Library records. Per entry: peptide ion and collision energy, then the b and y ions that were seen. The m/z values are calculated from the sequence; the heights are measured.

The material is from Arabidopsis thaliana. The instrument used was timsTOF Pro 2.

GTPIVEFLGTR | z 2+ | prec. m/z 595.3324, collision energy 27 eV
[
446.272=100 (y(4)),
934.536=66 (y(8)),
914.498=61 (b(9)),
468.282=60 (b(5)),
821.452=58 (y(7)),
1031.588=34 (y(9)),
722.383=25 (y(6)),
333.188=23 (y(3))
]

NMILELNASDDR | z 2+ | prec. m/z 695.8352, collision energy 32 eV
[
492.205=100 (y(4)),
677.285=99 (y(6)),
472.259=97 (b(4)),
359.175=87 (b(3)),
919.412=84 (y(8)),
790.369=75 (y(7)),
601.301=74 (b(5)),
1032.496=59 (y(9)),
1145.580=42 (y(10))
]

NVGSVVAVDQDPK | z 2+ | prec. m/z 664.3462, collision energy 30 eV
[
457.241=100 (b(5)),
271.140=91 (b(3)),
701.346=71 (y(6)),
358.172=65 (b(4)),
627.346=60 (b(7)),
602.278=58 (y(5)),
970.520=48 (y(9)),
772.384=46 (y(7)),
1057.552=38 (y(10)),
1114.574=36 (y(11)),
871.452=32 (y(8))
]

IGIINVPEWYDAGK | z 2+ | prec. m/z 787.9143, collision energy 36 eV
[
965.436=100 (y(8)),
511.324=57 (b(5)),
739.341=52 (y(6)),
1178.548=49 (y(10)),
610.392=41 (b(6)),
284.197=36 (b(3)),
553.262=30 (y(5)),
1064.505=25 (y(9)),
397.281=16 (b(4))
]